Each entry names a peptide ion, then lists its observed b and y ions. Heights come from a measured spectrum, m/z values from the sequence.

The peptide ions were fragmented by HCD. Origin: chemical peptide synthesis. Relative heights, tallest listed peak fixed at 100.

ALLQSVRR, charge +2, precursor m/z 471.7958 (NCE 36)
175.119 100 y_1
185.128 65 b_2
298.213 10 b_3
323.193 12 y_5²⁺
379.735 37 y_6²⁺
436.277 19 y_7²⁺
517.320 16 y_4
645.379 19 y_5
758.463 13 y_6
768.473 14 b_7

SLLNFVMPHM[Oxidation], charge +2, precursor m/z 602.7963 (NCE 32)
166.053 4 y_1
201.123 49 b_2
303.112 36 y_2
314.207 7 b_3
400.165 100 y_3
531.205 25 y_4
575.319 8 b_5
630.274 18 y_5
777.342 13 y_6
891.385 14 y_7
1004.469 6 y_8

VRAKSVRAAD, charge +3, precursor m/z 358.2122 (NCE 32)
134.045 67 y_1
205.082 9 y_2
256.177 41 b_2
271.674 26 b_5²⁺
276.119 4 y_3
327.214 17 b_3
399.259 44 b_7²⁺
432.220 60 y_4
434.777 31 b_8²⁺
455.309 48 b_4
470.296 13 b_9²⁺
487.281 20 y_9²⁺
531.289 55 y_5
542.341 5 b_5
618.321 100 y_6

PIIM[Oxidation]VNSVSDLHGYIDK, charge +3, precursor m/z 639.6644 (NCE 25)
147.113 25 y_1
211.144 70 b_2
262.140 14 y_2
324.228 17 b_3
366.687 22 y_6²⁺
375.224 6 y_3
423.229 37 y_7²⁺
471.264 23 b_4
480.743 3 y_8²⁺
524.259 19 y_9²⁺
538.287 6 y_4
573.793 6 y_10²⁺
595.309 36 y_5
617.309 13 y_11²⁺
661.842 18 b_12²⁺
674.331 25 y_12²⁺
684.375 8 b_6
690.353 7 b_13²⁺
723.865 27 y_13²⁺
732.367 27 y_6
771.407 13 b_7
771.885 5 b_14²⁺
797.383 47 y_14²⁺
828.427 18 b_15²⁺
853.925 100 y_15²⁺
885.940 19 b_16²⁺
910.467 12 y_16²⁺
960.479 8 y_8
1047.510 28 y_9
1072.534 13 b_10
1146.579 5 y_10
1185.618 6 b_11
1233.611 4 y_11
1446.722 6 y_13

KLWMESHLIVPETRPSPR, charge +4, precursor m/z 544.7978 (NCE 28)
175.119 4 y_1
242.186 8 b_2
313.838 2 y_8³⁺
357.206 80 y_6²⁺
428.266 3 b_3
456.257 5 y_4
456.723 26 b_7²⁺
467.937 9 y_12³⁺
470.254 27 y_8²⁺
496.948 23 y_13³⁺
513.266 22 b_8²⁺
519.788 36 y_9²⁺
539.962 7 y_14³⁺
569.807 11 b_9²⁺
576.330 93 y_10²⁺
583.642 25 y_15³⁺
619.342 13 b_10²⁺
632.872 61 y_11²⁺
635.673 2 b_16³⁺
645.668 100 y_16³⁺
683.363 81 y_17³⁺
688.349 17 b_5
701.402 11 y_12²⁺
744.918 8 y_13²⁺
775.381 5 b_6
809.439 11 y_14²⁺
874.959 12 y_15²⁺
912.440 9 b_7
1237.676 2 b_10

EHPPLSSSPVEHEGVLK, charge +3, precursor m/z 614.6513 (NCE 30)
147.113 14 y_1
260.197 6 y_2
267.109 62 b_2
341.698 4 y_6²⁺
364.162 5 b_3
416.287 7 y_4
504.280 14 y_9²⁺
516.261 3 b_10²⁺
545.329 4 y_5
547.796 2 y_10²⁺
634.828 4 y_12²⁺
682.388 10 y_6
691.370 2 y_13²⁺
739.896 15 y_14²⁺
742.344 2 b_14²⁺
748.362 4 b_7
788.422 100 y_15²⁺
811.431 10 y_7
835.394 4 b_8
848.420 3 b_16²⁺
1007.552 8 y_9
1160.558 2 b_11
1268.648 3 y_12